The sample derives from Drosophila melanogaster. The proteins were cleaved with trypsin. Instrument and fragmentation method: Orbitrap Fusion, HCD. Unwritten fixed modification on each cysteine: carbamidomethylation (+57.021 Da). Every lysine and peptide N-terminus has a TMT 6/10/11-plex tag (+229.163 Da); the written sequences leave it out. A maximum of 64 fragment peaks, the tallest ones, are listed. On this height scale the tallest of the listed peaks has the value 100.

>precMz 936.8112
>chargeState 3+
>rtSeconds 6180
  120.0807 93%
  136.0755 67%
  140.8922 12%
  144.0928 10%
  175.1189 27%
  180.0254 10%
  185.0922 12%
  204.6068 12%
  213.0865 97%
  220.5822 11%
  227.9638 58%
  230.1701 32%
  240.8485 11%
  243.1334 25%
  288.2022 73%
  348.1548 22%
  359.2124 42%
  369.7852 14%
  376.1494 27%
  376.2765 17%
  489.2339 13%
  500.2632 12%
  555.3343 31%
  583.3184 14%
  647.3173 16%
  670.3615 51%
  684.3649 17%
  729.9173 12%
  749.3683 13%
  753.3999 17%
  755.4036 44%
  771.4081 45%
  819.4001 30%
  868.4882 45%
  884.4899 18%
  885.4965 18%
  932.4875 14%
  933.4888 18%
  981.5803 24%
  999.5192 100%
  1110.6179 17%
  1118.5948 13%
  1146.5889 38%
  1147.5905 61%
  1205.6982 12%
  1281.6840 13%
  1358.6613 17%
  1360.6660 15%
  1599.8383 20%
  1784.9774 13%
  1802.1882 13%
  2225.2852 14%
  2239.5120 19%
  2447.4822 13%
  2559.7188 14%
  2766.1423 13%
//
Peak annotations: immonium F (120.08); immonium Y (136.08); y1 (175.12); int PD-CO (185.09); int PD (213.09); tag ion (230.17); int LE (243.13); y2 (288.20); b1 (359.21); int PDY (376.15); int PDYL (489.23); b3 (555.33); y5-CH4SO (583.32); y5 (647.32); b4 (670.36); y6-CH4SO (684.36); b5-H2O (753.40); y7-CH4SO (755.40); b5 (771.41); y7 (819.40); y8-CH4SO (868.49); b6 (884.49); b6 isotope (885.50); y8 (932.49); b7 (999.52); y10-CH4SO (1110.62); a8 (1118.59); b8 (1146.59); b10 (1358.66)
Peptide candidates:
1. EPVDTIDFPDYLEIIATPM(+15.99)DLR (firm)
Formula: C124[13C]4H199N26[15N]O41S; Monoisotopic mass: 2807.4142 Da; Precursor error: -0.9 ppm; Cleavages seen: 13 of 21; Source protein: BRWD3 (BRWD3, Q9VC96); Protein's organism: Drosophila melanogaster; Measured neutral mass: 2807.412 Da; Order not shown by the fragments: P2-V3, P9-D10, Y11-I14, A16-T17, P18-D20